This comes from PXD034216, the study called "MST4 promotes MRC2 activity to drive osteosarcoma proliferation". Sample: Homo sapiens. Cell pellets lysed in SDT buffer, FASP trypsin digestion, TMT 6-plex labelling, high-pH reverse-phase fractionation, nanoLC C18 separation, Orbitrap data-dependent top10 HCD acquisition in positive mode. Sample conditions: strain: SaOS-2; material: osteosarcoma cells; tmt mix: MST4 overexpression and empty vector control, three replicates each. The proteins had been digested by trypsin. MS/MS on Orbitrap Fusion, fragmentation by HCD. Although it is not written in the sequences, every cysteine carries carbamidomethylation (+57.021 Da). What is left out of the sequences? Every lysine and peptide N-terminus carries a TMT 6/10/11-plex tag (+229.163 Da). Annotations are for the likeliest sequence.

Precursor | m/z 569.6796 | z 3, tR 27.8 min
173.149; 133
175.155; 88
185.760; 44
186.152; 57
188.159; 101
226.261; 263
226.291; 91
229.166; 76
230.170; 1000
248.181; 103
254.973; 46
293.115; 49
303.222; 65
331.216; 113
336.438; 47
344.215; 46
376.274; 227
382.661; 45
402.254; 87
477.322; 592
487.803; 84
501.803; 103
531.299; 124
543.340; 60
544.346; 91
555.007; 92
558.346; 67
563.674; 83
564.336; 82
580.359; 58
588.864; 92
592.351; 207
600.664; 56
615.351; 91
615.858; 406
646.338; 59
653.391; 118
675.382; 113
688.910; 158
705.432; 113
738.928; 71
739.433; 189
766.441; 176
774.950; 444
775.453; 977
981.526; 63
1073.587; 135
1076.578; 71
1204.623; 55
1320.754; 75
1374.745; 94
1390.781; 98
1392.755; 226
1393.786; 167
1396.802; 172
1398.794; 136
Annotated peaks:
230.170	cleaved tag
477.322	y2
615.858	b7++
376.274	y1
592.351	y3
688.910	y8++
531.299	b3
653.391	y7++
331.216	b1
705.432	y4
501.803	b5++
588.864	y6++
402.254	b2
563.674	precursor-H2O+++
558.346	b6++
303.222	a1
580.359	y6-NH3++
344.215	y4-H2O++
Candidates, best first: {"TAENKLDTK": "99%"}
Modifications: only the fixed ones
Chemical formula: C66[13C]12H134N15[15N]3O23
Error: -0.8 ppm
Intensity explained: 42%
Source protein: Deoxycytidylate deaminase (DCTD, P32321)
Location: 70-78
Measured neutral mass: 1706.017 Da